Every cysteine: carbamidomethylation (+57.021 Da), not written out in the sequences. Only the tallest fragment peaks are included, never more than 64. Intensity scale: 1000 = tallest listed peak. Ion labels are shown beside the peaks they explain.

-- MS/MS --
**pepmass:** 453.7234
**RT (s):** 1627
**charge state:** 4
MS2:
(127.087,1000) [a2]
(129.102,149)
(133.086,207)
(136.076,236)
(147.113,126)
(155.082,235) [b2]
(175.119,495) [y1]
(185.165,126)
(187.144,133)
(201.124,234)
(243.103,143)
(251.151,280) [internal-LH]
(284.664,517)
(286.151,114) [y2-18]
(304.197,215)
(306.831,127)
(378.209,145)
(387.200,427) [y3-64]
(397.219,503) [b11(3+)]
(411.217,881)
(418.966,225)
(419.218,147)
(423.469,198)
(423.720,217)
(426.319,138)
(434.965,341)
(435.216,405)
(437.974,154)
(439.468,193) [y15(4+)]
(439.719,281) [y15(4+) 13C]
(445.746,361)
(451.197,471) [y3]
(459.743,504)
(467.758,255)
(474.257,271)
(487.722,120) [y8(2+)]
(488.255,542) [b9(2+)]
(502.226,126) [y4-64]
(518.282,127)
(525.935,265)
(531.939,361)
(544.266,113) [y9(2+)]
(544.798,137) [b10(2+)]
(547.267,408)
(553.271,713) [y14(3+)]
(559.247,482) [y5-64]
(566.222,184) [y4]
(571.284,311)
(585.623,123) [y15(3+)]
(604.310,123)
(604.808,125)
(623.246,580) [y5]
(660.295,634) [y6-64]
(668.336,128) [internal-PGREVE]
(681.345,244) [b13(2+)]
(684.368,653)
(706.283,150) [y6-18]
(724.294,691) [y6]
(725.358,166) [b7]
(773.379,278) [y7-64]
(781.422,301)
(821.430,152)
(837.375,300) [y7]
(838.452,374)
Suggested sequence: GPGREVELHLTGN(deam)M(ox)ER
Match confidence: 99%
Mods: deamidation on N13 and oxidation on M14
Matched intensity: 50%
Residues the ladder does not order: G3-E7, M14-E15

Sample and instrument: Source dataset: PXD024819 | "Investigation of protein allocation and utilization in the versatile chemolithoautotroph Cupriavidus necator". The biological material was derived from Cupriavidus necator H16. The protease here was trypsin. MS2 spectra: HCD, acquired on Q Exactive HF.